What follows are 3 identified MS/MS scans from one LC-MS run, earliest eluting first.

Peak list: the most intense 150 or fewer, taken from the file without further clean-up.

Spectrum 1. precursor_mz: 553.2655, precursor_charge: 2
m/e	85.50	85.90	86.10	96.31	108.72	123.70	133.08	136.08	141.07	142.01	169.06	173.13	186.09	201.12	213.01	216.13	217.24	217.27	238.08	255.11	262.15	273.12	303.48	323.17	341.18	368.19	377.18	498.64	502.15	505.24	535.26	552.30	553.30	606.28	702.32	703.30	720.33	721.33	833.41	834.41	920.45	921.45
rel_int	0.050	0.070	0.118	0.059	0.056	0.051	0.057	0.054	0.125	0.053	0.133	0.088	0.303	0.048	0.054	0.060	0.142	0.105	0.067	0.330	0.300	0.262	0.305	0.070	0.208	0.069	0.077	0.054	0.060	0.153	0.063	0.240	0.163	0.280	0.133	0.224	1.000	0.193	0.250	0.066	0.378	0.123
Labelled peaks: 262.15 -> y2, 377.18 -> y3, 505.24 -> y4, 606.28 -> y5, 720.33 -> y6, 833.41 -> y7, 920.45 -> y8, 186.09 -> b2, 273.12 -> b3, 702.32 -> y6-H2O, 703.30 -> y6-NH3, 169.06 -> b2-NH3, 255.11 -> b3-H2O, 368.19 -> b4-H2O, 173.13 -> internal SI-CO, 201.12 -> internal SI, 86.10 -> imm. L/I, 721.33 -> y6 iso1, 834.41 -> y7 iso1, 921.45 -> y8 iso1
Leading candidate: ANSINTQDSR
Match probability: 0.99
Mods: none
Source protein: Importin subunit alpha (Pen, P52295)
Species: Drosophila melanogaster

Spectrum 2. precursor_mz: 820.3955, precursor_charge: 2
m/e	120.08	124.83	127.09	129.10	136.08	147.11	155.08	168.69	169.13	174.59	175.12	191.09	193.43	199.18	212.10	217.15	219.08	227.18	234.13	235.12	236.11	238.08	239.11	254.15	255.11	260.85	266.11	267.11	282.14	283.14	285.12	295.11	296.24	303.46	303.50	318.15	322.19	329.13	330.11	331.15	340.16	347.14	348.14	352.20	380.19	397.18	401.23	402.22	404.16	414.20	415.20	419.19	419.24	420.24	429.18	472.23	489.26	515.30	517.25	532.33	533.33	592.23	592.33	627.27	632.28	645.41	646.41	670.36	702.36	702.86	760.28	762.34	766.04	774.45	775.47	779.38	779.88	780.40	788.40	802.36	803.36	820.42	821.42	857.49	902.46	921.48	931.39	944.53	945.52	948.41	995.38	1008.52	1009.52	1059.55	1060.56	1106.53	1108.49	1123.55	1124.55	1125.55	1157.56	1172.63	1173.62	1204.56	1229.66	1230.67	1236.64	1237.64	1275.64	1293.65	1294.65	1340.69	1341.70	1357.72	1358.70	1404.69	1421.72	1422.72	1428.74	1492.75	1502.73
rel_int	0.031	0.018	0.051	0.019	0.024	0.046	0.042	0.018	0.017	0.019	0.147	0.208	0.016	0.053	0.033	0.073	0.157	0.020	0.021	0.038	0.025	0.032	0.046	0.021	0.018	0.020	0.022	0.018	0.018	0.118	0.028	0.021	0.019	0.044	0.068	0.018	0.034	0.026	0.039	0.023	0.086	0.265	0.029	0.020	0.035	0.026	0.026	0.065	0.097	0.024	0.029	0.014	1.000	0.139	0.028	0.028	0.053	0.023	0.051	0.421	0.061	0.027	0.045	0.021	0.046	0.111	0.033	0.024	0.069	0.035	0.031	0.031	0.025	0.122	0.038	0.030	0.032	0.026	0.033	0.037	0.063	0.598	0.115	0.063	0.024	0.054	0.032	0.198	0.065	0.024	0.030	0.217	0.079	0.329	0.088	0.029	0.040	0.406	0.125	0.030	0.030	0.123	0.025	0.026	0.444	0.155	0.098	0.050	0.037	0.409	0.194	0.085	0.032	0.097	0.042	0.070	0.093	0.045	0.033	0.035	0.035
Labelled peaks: 175.12 -> y1, 322.19 -> y2, 419.24 -> y3, 532.33 -> y4, 645.41 -> y5, 774.45 -> y6, 921.48 -> y7, 1008.52 -> y8, 1123.55 -> y9, 1236.64 -> y10, 1293.65 -> y11, 1421.72 -> y12, 1492.75 -> y13, 219.08 -> b2, 347.14 -> b3, 404.16 -> b4, 517.25 -> b5, 995.38 -> b9, 401.23 -> y3-H2O, 402.22 -> y3-NH3, 515.30 -> y4-NH3, 857.49 -> y7-CH4SO, 944.53 -> y8-CH4SO, 1059.55 -> y9-CH4SO, 1106.53 -> y9-NH3, 1172.63 -> y10-CH4SO, 1229.66 -> y11-CH4SO, 1275.64 -> y11-H2O, 1357.72 -> y12-CH4SO, 1404.69 -> y12-NH3, 702.36 -> y12-H2O++, 1428.74 -> y13-CH4SO, 155.08 -> b2-CH4SO, 283.14 -> b3-CH4SO, 329.13 -> b3-H2O, 330.11 -> b3-NH3, 340.16 -> b4-CH4SO, 1157.56 -> b11-CH4SO, 191.09 -> a2, 199.18 -> internal IL-CO, 227.18 -> internal IL, 414.20 -> internal QGLD, 120.08 -> imm. F, 348.14 -> b3 iso1, 420.24 -> y3 iso1, 533.33 -> y4 iso1, 646.41 -> y5 iso1, 702.86 -> y12-H2O++ iso1, 1009.52 -> y8 iso1, 1124.55 -> y9 iso1, 1125.55 -> y9 iso2, 1173.62 -> y10-CH4SO iso1, 1230.67 -> y11-CH4SO iso1, 1237.64 -> y10 iso1, 1294.65 -> y11 iso1, 1422.72 -> y12 iso1
Leading candidate: M[Oxidation]AQGLDSM[Oxidation]EILPFR
Match probability: 0.99
Mods: oxidation on M1 and oxidation on M8

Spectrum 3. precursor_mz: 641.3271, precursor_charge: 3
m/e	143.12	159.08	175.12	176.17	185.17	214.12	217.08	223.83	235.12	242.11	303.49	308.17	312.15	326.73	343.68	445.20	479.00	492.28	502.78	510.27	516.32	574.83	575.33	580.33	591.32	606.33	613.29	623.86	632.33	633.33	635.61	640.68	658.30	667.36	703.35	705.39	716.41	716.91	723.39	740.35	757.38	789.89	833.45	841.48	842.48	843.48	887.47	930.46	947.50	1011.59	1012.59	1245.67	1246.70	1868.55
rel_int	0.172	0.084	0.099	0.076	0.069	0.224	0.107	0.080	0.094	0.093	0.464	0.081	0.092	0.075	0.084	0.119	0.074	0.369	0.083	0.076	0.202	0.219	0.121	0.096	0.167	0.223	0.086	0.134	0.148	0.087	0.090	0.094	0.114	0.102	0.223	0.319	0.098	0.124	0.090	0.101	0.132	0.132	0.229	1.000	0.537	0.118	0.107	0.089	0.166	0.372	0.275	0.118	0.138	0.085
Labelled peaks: 492.28 -> y4, 606.33 -> y5, 705.39 -> y6, 833.45 -> y8, 947.50 -> y9, 214.12 -> b2, 658.30 -> b6, 757.38 -> b7, 930.46 -> y9-NH3, 740.35 -> b7-NH3
Leading candidate: VNVTEDVFANGAVNPFTK
Match probability: 0.90
Mods: none

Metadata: The biological material was derived from Drosophila melanogaster. Sample conditions: material: cultured cells; medium: Schneider's Drosophila medium; time: 48 h. The digest was prepared with trypsin. Acquisition details: instrument Q Exactive HF, fragmentation HCD.